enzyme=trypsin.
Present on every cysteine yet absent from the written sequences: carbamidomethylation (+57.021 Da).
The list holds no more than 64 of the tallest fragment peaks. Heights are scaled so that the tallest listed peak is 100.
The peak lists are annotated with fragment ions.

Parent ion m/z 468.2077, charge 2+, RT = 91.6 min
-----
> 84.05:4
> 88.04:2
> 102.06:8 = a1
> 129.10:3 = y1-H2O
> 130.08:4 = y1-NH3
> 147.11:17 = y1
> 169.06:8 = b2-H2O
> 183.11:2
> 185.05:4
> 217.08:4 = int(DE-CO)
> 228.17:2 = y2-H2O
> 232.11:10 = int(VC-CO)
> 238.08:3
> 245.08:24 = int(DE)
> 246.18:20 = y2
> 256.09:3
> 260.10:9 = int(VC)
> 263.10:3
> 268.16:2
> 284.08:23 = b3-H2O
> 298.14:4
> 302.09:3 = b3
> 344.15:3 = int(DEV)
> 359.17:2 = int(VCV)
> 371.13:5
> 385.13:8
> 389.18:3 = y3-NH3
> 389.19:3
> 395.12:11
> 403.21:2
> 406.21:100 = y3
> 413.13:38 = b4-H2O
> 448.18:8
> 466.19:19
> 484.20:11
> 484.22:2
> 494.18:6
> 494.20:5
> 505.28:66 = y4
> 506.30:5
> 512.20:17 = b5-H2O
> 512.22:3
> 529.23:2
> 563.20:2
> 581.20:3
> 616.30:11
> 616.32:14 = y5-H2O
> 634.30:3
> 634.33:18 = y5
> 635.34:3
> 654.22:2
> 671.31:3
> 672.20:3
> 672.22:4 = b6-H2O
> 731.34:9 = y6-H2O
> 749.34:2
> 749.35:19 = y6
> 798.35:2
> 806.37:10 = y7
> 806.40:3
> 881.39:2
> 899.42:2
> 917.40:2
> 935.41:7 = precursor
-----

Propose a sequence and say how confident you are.
EGDEVCVK
Est. probability: 0.99

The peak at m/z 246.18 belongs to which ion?
m/z 246.18 is labelled y2, which refers to the last 2 residues (VK), charge 1+.